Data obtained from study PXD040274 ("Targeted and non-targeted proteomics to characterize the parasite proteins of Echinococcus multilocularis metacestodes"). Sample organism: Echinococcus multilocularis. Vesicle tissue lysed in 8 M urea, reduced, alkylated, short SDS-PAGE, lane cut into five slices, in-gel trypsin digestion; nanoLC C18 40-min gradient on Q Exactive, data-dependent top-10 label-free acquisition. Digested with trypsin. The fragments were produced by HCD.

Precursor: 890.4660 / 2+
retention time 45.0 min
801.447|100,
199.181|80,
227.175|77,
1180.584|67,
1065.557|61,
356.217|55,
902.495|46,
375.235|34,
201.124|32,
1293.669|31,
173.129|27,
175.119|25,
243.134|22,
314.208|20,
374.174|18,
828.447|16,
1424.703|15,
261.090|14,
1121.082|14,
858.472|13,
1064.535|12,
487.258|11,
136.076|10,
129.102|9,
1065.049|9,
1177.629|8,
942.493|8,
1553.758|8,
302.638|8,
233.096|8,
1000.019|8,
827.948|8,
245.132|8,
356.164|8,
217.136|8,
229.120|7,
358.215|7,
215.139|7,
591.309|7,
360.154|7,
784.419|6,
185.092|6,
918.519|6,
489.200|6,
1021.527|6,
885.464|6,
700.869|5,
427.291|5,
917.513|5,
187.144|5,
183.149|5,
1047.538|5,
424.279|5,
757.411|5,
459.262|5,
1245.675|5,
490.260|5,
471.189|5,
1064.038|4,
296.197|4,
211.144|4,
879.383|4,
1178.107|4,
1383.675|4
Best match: LLEMLDYTPLTDSLR
Certainty: secure, 99%
Other candidates: n/a
Mods: none | Calculated monoisotopic mass: 1778.9124 Da | Precursor mass error: +2.8 ppm | Share of listed intensity explained: 79% | Cleavages seen: 11 of 14 | From protein: Probable mannose-6-phosphate isomerase (PMIH, Q9GP38) | Location: 309-323 | Order not fixed by the main ion series: P9-L10, S13-L14
Peaks accounted for: y7 = 801.45; a2 = 199.18; b2 = 227.18; y10 = 1180.58; y9 = 1065.56; b3 = 356.22; y8 = 902.50; y3 = 375.24; internal SL = 201.12; y11 = 1293.67; internal SL-CO = 173.13; y1 = 175.12; internal LE = 243.13; internal LEM = 374.17; y12 = 1424.70; internal EM = 261.09; b4 = 487.26; imm(Y) = 136.08; y13 = 1553.76; internal EM-CO = 233.10; internal ML = 245.13; internal LEM-H2O = 356.16; internal ML-CO = 217.14; internal LD = 229.12; internal LT = 215.14; y5 = 591.31; y7-NH3 = 784.42; internal EMLD = 489.20; y8-NH3 = 885.46; internal LT-CO = 187.14; internal PL-CO = 183.15; y9-H2O = 1047.54; a4 = 459.26; y4 = 490.26; internal PL = 211.14